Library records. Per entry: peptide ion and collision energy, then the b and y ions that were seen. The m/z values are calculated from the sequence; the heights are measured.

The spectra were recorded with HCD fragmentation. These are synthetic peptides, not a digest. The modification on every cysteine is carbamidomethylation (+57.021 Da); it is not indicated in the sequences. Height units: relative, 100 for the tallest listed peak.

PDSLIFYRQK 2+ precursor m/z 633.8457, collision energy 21
  (147.113) 8 y1+
  (213.087) 11 b2+
  (275.171) 6 y2+
  (300.119) 16 b3+
  (413.203) 34 b4+
  (431.272) 9 y3+
  (526.287) 28 b5+
  (527.806) 100 y8++
  (560.793) 6 b9++
  (585.319) 11 y9++
  (594.336) 30 y4+
  (673.356) 10 b6+
  (741.404) 68 y5+
  (854.488) 39 y6+
  (967.572) 8 y7+
  (992.520) 7 b8+
  (1054.604) 12 y8+
  (1120.579) 9 b9+

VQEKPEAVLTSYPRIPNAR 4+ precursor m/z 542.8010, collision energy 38
  (175.119) 26 y1+
  (228.134) 21 b2+
  (246.156) 2 y2+
  (357.177) 7 b3+
  (360.199) 2 y3+
  (391.706) 4 b7++
  (412.248) 18 y7++
  (457.252) 14 y4+
  (485.272) 6 b4+
  (493.780) 9 y8++
  (537.296) 45 y9++
  (548.306) 2 b10++
  (561.977) 8 y15+++
  (570.336) 6 y5+
  (587.820) 99 y10++
  (604.676) 6 y16+++
  (644.362) 93 y11++
  (693.896) 24 y12++
  (711.367) 6 b6+
  (729.415) 34 y13++
  (782.404) 19 b7+
  (793.936) 21 y14++
  (842.462) 100 y15++
  (881.473) 7 b8+
  (906.510) 6 y16++

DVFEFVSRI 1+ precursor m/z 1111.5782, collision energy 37
  (215.103) 71 b2+
  (288.203) 10 y2+
  (362.171) 95 b3+
  (375.235) 9 y3+
  (474.303) 5 y4+
  (491.214) 100 b4+
  (621.372) 29 y5+
  (638.282) 27 b5+
  (737.350) 4 b6+
  (897.483) 4 y7+
  (980.484) 18 b8+
  (996.551) 45 y8+

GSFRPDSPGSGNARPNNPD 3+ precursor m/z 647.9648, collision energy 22
  (134.045) 1 y1+
  (145.061) 1 b2+
  (231.098) 56 y2+
  (345.140) 3 y3+
  (374.175) 1 b7++
  (422.701) 2 b8++
  (448.230) 1 b4+
  (449.212) 1 y8++
  (451.212) 3 b9++
  (477.723) 1 y9++
  (494.728) 5 b10++
  (521.239) 1 y10++
  (523.239) 4 b11++
  (556.236) 6 y5+
  (580.260) 4 b12++
  (598.276) 5 y12++
  (615.779) 6 b13++
  (660.310) 3 b6+
  (693.829) 20 b14++
  (712.337) 4 y6+
  (742.355) 1 b15++
  (747.342) 7 b7+
  (747.832) 1 y15++
  (783.374) 4 y7+
  (799.377) 11 b16++
  (825.883) 1 y16++
  (856.398) 100 b17++
  (897.417) 3 y8+
  (899.417) 1 y17++
  (901.416) 3 b9+
  (954.439) 3 y9+
  (988.448) 2 b10+
  (1041.471) 1 y10+
  (1045.470) 2 b11+
  (1098.492) 1 y11+
  (1159.513) 1 b12+

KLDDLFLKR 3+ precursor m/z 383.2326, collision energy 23
  (152.111) 1 y2++
  (175.119) 7 y1+
  (208.653) 5 y3++
  (242.186) 1 b2+
  (282.187) 11 y4++
  (303.214) 18 y2+
  (338.729) 49 y5++
  (357.213) 2 b3+
  (366.700) 1 b6++
  (396.242) 13 y6++
  (416.298) 41 y3+
  (453.756) 44 y7++
  (472.240) 23 b4+
  (510.298) 100 y8++
  (563.366) 22 y4+
  (585.324) 16 b5+
  (676.450) 3 y5+
  (732.393) 5 b6+
  (791.477) 4 y6+
  (845.477) 1 b7+
  (906.504) 3 y7+

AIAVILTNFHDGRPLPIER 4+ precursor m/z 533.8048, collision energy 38
  (175.119) 25 y1+
  (185.128) 55 b2+
  (256.166) 27 b3+
  (294.184) 4 y7+++
  (355.234) 5 b4+
  (397.219) 4 y10+++
  (446.242) 4 y11+++
  (469.283) 43 y8++
  (484.257) 4 y12+++
  (514.298) 10 y4+
  (517.939) 10 y13+++
  (526.796) 12 y9++
  (555.634) 7 y14+++
  (595.325) 23 y10++
  (626.351) 2 y16+++
  (668.860) 20 y11++
  (724.435) 19 y6+
  (725.881) 35 y12++
  (776.405) 100 y13++
  (832.947) 70 y14++
  (889.489) 36 y15++
  (937.558) 11 y8+

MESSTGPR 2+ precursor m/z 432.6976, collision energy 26
  (261.090) 42 b2+
  (329.193) 6 y3+
  (348.122) 5 b3+
  (517.273) 8 y5+
  (604.305) 100 y6+
  (733.348) 35 y7+

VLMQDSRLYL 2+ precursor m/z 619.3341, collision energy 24
  (132.102) 9 y1+
  (213.160) 65 b2+
  (295.165) 30 y2+
  (344.200) 8 b3+
  (408.249) 3 y3+
  (415.713) 7 b7++
  (472.255) 24 b8++
  (472.259) 24 b4+
  (513.258) 69 y8++
  (553.787) 26 b9++
  (564.350) 3 y4+
  (569.800) 13 y9++
  (587.286) 5 b5+
  (651.382) 16 y5+
  (766.409) 38 y6+
  (830.419) 11 b7+
  (894.468) 59 y7+
  (943.503) 48 b8+
  (1025.508) 100 y8+
  (1106.566) 12 b9+
  (1138.593) 12 y9+